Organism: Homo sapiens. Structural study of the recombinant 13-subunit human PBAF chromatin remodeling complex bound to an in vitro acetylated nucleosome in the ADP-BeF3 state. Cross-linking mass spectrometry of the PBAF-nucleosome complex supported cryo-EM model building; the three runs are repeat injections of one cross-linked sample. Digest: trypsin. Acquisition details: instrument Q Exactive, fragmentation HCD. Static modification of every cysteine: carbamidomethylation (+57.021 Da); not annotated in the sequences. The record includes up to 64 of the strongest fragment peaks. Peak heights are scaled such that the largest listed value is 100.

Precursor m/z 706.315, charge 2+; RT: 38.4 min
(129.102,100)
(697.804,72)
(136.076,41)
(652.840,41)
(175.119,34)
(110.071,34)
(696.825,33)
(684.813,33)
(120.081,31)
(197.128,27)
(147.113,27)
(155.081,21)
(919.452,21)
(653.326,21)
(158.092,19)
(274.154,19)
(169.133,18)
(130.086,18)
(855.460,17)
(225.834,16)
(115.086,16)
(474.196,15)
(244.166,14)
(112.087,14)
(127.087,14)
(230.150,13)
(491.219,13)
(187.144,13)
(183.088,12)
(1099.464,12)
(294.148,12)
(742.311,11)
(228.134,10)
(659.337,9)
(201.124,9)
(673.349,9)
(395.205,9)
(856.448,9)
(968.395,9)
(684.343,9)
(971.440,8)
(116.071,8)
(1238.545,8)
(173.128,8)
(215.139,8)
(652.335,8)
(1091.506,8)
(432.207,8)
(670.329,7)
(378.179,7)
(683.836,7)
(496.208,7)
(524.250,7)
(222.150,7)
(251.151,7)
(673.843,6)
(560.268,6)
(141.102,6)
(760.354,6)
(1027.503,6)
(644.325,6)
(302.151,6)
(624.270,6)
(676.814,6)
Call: [Carbamyl]-RLMAEDEEGYR (0.70)
Precursor neutral mass: 1410.615 Da
Assigned peaks:
- 175.119: y1
- 395.205: y3
- 524.250: y4
- 968.395: y8
- 644.325: b5
- 158.092: y1-NH3
- 378.179: y3-NH3
- 742.311: b6-NH3
- 697.804: precursor-NH3^2
- 112.087: immonium R-NH3
- 136.076: immonium Y